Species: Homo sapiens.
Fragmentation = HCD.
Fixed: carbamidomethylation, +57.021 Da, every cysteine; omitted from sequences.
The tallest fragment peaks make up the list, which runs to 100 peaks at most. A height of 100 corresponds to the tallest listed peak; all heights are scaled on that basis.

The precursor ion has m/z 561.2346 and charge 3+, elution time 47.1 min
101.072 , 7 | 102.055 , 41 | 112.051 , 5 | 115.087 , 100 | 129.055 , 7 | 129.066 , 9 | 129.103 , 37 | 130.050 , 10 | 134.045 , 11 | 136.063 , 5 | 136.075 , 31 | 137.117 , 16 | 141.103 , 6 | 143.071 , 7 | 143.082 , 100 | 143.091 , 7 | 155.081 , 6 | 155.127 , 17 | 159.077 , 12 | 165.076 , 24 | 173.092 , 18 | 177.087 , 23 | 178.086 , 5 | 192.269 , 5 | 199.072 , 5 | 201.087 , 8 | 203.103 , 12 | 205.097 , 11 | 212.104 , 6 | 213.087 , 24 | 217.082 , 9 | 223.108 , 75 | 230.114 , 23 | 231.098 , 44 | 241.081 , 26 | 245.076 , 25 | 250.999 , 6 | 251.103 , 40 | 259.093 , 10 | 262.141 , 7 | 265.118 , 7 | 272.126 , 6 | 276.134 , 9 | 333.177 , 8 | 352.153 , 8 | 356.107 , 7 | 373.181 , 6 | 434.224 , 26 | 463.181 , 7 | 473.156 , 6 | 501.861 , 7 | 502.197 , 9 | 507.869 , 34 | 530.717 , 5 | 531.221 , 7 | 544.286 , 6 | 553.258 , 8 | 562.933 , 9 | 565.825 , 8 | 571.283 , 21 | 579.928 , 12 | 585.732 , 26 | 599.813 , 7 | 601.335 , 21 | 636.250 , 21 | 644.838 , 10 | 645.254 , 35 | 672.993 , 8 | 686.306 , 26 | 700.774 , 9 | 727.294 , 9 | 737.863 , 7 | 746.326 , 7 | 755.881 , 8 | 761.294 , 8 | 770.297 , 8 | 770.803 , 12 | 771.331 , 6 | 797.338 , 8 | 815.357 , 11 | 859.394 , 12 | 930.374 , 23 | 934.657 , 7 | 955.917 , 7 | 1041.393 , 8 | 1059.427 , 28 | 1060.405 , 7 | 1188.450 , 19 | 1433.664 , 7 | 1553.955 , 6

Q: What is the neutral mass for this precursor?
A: Multiplying (m/z − 1.00728) by 3 gives a neutral mass of 1680.682 Da.

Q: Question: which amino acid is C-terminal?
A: D, that is, aspartate.

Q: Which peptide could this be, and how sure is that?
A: AASYTEEDEN(deam)HTAKD [99%]

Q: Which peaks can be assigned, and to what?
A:
- 115.087: a2
- 143.082: b2
- 102.055: imm(E)
- 645.254: y11 2+
- 136.075: imm(Y)
- 1059.427: y9
- 434.224: y4
- 686.306: y6
- 585.732: y10-H2O 2+
- 230.114: b3
- 930.374: y8
- 571.283: y5
- 636.250: y11-H2O 2+
- 1188.450: y10
- 770.803: y13 2+ M+1
- 134.045: y1
- 815.357: y7
- 797.338: y7-H2O
- 352.153: internal SYT
- 761.294: y13-H2O 2+
- 333.177: y3
- 770.297: y13 2+
- 1041.393: y9-H2O
- 262.141: y2
- 212.104: b3-H2O

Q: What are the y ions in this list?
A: y1, y2, y3, y4, y5, y6, y7, y8, y9, y10, y11 and y13.